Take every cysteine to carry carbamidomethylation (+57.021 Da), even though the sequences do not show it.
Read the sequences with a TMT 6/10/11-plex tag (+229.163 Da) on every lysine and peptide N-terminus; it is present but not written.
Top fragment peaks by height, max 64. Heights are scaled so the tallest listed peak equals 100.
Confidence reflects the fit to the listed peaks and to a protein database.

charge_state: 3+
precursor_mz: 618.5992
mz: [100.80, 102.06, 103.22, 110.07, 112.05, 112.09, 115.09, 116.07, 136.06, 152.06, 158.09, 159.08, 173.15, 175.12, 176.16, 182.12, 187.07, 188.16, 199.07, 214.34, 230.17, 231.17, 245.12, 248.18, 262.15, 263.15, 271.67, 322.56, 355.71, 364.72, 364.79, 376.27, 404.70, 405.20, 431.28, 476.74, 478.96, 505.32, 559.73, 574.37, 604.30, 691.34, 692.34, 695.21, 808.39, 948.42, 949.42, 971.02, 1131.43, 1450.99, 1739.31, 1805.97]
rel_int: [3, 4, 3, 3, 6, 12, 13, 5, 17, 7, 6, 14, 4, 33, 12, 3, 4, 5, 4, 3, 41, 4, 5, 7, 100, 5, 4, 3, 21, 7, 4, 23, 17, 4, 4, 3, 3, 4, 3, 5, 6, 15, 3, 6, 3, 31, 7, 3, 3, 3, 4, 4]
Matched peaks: 175.12 is y1; 262.15 is y2; 505.32 is y4; 604.30 is y5; 691.34 is y6; 948.42 is y8; 199.07 is b1 2+; 158.09 is y1-NH3; 245.12 is y2-NH3; 1131.43 is y10-H3PO4; 808.39 is b5-H3PO4; 404.70 is b5-H3PO4 2+ or y10-H2O 3+; 692.34 is y6 isotope; 949.42 is y8 isotope
Suggested sequence: S[Phospho]EVNS[Phospho]CPSVSRSR
Confidence: probable
Other possibilities: S[Phospho]EVNSCPS[Phospho]VSRSR - unlikely
Modifications: phosphorylation on S1 and phosphorylation on S5 | Elemental formula: C64[13C]4H119N22[15N]O31P2S | Monoisotopic mass: 1852.7743 Da | Precursor mass error: +0.8 ppm | Residues the ladder does not order: E2-S5, C6-P7, S10-R11

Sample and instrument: The sample derives from Homo sapiens. Conditions of this sample: strain: MCF-7; material: cells; mixed conditions: estrogen; estrogen plus rapamycin. The spectra were recorded on Q Exactive. Fragments were measured at unit resolution, so match them within 0.5 m/z.